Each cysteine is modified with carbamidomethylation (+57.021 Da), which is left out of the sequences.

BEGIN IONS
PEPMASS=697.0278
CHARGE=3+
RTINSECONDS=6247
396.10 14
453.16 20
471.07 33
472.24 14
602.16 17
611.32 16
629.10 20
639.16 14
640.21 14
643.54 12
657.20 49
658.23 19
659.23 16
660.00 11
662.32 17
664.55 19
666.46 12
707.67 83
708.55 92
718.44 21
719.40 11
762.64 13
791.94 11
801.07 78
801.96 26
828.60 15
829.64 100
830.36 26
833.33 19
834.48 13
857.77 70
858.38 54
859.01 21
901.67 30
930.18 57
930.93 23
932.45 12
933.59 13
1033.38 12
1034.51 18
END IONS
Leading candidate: ETGSGGWPNGLTVDYLEK[Label:2H(4)]R[Label:13C(6)]
Conf.: almost certain, 99%
PTMs: a SILAC label on K18 and a heavy SILAC label on R19 | Molecular formula: C85[13C]6H135[2H]4N25O31 | Theoretical neutral mass: 2088.0521 Da | Error: +4.5 ppm | Bond coverage: 9 of 18 | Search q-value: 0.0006 | Protein match: Prolow-density lipoprotein receptor-related protein 1 (LRP1, Q07954) | Protein's organism: Homo sapiens | Stretches of unproven order: E1-T2, P8-T12, Y15-R19
Assignments: 629.10 -> b13++, 657.20 -> b7-H2O, 658.23 -> b7-H2O M+1, 707.67 -> y12++, 718.44 -> y5, 719.40 -> y5 M+1, 801.07 -> y13++, 829.64 -> y14++, 833.33 -> y6, 834.48 -> y6 M+1, 857.77 -> y15++, 901.67 -> y16++, 930.18 -> y17++, 932.45 -> y7

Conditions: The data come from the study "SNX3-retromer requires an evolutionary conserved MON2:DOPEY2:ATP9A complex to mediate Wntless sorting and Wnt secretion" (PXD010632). This one is from Homo sapiens. Conditions of this sample: strain: RPE-1; material: cell lysate; extract: GFP nanotrap immunoprecipitation; silac channels: GFP (light), GFP-SNX3 (medium), GFP-SNX12 (heavy). Digestion protease: trypsin. MS2 spectra: CID, acquired on LTQ Orbitrap Velos. Expect fragment mass errors of up to 0.5 m/z.